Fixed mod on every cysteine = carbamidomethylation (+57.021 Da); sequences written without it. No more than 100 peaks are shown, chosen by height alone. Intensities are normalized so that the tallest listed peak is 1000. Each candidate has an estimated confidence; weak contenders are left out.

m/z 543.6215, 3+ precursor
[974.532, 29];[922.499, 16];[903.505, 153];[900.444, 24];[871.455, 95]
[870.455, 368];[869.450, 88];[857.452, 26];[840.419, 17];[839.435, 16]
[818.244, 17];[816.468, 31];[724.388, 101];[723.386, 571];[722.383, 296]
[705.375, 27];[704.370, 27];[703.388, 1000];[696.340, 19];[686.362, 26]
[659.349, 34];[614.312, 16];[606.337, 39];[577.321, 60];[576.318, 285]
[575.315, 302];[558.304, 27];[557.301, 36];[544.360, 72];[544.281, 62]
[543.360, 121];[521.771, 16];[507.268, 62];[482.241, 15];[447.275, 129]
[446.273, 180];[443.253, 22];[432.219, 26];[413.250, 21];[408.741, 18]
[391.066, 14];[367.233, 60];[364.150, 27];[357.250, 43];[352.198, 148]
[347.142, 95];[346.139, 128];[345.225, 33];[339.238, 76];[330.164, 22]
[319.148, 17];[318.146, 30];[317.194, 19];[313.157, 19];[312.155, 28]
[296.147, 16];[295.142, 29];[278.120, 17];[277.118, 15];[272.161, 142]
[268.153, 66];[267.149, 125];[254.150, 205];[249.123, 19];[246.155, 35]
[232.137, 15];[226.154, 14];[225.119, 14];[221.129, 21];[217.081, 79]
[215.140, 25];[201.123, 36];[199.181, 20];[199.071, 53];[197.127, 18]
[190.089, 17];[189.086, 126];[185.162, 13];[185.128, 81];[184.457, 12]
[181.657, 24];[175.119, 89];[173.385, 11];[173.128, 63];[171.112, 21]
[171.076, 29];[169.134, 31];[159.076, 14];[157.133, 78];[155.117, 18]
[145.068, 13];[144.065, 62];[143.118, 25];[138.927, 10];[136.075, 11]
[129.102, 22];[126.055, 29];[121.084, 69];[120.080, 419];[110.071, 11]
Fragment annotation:
a2	173.128
y1	175.119
b2	201.123
y2	246.155
b3-H2O	312.155
y3	317.194
b3	330.164
y4	432.219
b4	443.253
y6	659.349
y8-H2O	839.435
y8-NH3	840.419
y8	857.452
b8	869.450
Interpretation: VTEILTDPTNLDAAR, 0.90
Modified residues: none; Calculated mass: 1627.8417 Da; Backbone bonds with an ion: 10 of 14; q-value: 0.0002; Protein: Possible bifunctional enzyme long-chain acyl-CoA synthase and lipase (Rv1683, O33185); Residues: 543-557
Looks chimeric with: LASIPVGFAGR (2+), giving b2 185.128, b3 272.161, y5 507.268, y6 606.337, y7 703.388, y8 816.468, y9 903.505

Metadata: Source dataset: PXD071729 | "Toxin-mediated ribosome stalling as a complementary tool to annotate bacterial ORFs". This one is from Mycobacterium tuberculosis H37Rv. Digested with trypsin. For these measurements the instrument was Orbitrap Eclipse.